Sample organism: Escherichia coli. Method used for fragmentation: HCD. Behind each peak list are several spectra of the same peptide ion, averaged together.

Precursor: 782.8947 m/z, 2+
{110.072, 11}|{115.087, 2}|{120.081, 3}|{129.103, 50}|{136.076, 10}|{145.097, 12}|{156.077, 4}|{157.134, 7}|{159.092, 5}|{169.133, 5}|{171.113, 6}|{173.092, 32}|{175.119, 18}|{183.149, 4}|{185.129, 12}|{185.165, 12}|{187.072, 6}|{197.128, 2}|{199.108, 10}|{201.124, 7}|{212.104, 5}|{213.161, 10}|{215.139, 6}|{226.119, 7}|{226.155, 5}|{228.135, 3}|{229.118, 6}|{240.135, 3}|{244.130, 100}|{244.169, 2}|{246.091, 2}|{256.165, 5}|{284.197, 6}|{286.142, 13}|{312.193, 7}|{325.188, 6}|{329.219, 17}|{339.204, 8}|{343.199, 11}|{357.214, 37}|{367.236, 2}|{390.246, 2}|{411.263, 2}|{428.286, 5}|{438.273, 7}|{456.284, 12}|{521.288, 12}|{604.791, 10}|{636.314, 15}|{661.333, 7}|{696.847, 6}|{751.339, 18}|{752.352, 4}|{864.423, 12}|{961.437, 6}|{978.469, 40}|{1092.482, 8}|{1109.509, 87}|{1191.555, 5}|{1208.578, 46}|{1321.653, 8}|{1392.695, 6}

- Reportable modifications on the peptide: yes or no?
  No.

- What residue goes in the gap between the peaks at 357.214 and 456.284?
  The gap is 99.070, which matches valine (V), residue mass 99.068.

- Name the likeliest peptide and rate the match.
  TAALVMNIDDMSKR (0.99)

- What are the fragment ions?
  175.119  y1
390.246  y3
521.288  y4
636.314  y5
751.339  y6
864.423  y7
978.469  y8
1109.509  y9
1208.578  y10
604.791  y10^2
1321.653  y11
661.333  y11^2
1392.695  y12
696.847  y12^2
173.092  b2
244.130  b3
357.214  b4
456.284  b5
961.437  y8-NH3
1092.482  y9-NH3
1191.555  y10-NH3
226.119  b3-H2O
339.204  b4-H2O
438.273  b5-H2O
145.097  a2
329.219  a4
428.286  a5
157.134  AL-CO internal
185.129  AL internal
185.165  LV-CO internal
201.124  ID-CO internal
213.161  LV internal
228.135  NI internal
229.118  ID internal
246.091  MN internal
256.165  AAL internal
284.197  ALV internal
752.352  y6+i

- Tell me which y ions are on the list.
  y1, y3, y4, y5, y6, y7, y8, y9, y10, y11 and y12.

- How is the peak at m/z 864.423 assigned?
  Ion y7 is the peak at m/z 864.423: the last 7 residues (IDDMSKR), charge 1+.

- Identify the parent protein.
  UDP-3-O-(3-hydroxymyristoyl)glucosamine N-acyltransferase (lpxD, P21645), residues 316 to 329.